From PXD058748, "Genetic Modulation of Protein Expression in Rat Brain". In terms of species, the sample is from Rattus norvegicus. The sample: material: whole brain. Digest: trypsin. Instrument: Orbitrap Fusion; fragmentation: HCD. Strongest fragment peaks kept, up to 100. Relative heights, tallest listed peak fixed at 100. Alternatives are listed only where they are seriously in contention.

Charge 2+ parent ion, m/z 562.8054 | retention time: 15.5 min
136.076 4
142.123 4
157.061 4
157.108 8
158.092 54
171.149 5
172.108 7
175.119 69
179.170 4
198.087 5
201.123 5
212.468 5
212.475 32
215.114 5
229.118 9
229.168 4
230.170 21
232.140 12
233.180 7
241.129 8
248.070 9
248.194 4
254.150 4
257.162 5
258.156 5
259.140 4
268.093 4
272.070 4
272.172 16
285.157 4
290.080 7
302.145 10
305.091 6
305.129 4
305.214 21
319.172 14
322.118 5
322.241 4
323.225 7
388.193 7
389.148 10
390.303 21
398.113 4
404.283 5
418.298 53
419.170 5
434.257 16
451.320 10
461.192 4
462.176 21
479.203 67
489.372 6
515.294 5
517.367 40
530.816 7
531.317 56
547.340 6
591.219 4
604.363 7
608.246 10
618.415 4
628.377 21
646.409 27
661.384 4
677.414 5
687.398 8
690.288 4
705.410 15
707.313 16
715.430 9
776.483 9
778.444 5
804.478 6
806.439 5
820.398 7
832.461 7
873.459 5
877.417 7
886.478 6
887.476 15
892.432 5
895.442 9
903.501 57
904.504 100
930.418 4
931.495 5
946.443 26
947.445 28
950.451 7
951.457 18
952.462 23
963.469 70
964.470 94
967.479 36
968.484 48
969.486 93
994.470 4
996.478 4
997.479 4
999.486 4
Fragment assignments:
| m/z | ion |
|---|---|
| 175.119 | y_1 +R |
| 232.140 | y_2 +G |
| 319.172 | y_3 +S |
| 479.203 | y_4 +C(cam) |
| 608.246 | y_5 +E |
| 707.313 | y_6 +V |
| 418.298 | b_1 +(tmtpro)-L |
| 517.367 | b_2 +V |
| 646.409 | b_3 +E |
| 806.439 | b_4 +C(cam) |
| 157.108 | y_1-18 |
| 158.092 | y_1-17 |
| 215.114 | y_2-17 |
| 302.145 | y_3-17 |
| 461.192 | y_4-18 |
| 462.176 | y_4-17 |
| 591.219 | y_5-17 |
| 690.288 | y_6-17 |
| 390.303 | a_1 |
| 489.372 | a_2 |
| 618.415 | a_3 |
| 778.444 | a_4 |
| 305.091 | internal C(cam)SG |
| 389.148 | internal VEC(cam) |
| 305.214 | intact tag |
Proposed sequence: (tmtpro)-LVEC(cam)SGR, secure
Mods: a TMTpro tag on the N-terminus and carbamidomethylation on C4
Molecular formula: C40[13C]7H82N12[15N]2O15S
Precursor mass error: -1.6 ppm
Matched intensity: 31%
Bond coverage: 6 of 6
Protein: Integrin beta (Itgb2, A0A9K3Y824)
Location: 587-593
Protein's organism: Rattus norvegicus
Order not shown by the fragments: none